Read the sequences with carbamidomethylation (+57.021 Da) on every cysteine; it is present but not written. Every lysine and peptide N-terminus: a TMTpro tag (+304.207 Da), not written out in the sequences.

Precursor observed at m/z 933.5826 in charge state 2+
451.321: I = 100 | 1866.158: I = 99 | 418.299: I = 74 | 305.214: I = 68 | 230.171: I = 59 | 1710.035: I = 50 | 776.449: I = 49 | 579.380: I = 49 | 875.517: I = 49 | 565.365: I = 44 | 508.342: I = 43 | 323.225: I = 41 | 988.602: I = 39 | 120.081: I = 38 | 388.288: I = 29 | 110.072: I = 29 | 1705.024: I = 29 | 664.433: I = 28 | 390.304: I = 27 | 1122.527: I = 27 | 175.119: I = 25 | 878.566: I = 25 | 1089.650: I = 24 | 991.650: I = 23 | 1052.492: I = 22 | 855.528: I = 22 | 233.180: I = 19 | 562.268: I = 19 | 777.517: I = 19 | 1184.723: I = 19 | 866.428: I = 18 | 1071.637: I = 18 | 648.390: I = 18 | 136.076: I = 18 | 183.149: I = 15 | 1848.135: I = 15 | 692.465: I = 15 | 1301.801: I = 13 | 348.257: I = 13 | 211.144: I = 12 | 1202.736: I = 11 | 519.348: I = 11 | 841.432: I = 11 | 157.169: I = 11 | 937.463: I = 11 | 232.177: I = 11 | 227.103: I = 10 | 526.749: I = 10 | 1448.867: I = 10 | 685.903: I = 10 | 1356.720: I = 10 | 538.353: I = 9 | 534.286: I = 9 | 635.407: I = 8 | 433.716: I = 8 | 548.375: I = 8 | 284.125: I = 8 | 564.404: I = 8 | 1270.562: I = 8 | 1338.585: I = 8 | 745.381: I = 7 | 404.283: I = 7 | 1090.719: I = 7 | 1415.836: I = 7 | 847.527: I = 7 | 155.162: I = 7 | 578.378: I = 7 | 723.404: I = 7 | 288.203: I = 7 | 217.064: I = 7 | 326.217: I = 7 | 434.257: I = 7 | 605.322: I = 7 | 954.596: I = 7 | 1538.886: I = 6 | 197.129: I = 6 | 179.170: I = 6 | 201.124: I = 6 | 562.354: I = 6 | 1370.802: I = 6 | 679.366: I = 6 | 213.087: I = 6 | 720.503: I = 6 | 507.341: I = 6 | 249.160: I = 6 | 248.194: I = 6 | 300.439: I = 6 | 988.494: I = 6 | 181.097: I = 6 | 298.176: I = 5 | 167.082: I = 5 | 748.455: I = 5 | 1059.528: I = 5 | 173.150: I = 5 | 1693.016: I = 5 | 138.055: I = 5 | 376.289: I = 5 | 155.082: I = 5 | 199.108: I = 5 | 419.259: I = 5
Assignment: ITEQVLTLVNK - 99%
Modified residues: only the fixed ones
Formula: C72[13C]14H150N16[15N]4O24
Explained intensity: 45%
Source protein: Dolichyl-diphosphooligosaccharide--protein glycosyltransferase subunit 1 (RPN1, P04843)
Position in protein: 478-488
Specificity: one end was not made by the enzyme
Order not shown by the fragments: none
Fragment ions:
305.214,whole tag
390.304,a1
418.299,b1
451.321,y1
519.348,b2
565.365,y2
648.390,b3
664.433,y3
748.455,a4
776.449,b4
777.517,y4
847.527,a5
875.517,b5
878.566,y5
988.602,b6
991.650,y6
1071.637,b7-H2O
1089.650,b7
1090.719,y7
1184.723,b8-H2O
1202.736,b8
1301.801,b9
1415.836,b10
1448.867,y10
1866.158,prec

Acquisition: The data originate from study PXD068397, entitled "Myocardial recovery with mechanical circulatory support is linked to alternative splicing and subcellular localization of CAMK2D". The sample material stems from Homo sapiens. The protease used was trypsin. Acquired on Q Exactive HF-X. Multiply charged fragments may be listed at their singly charged m/z, since the data were charge-deconvoluted.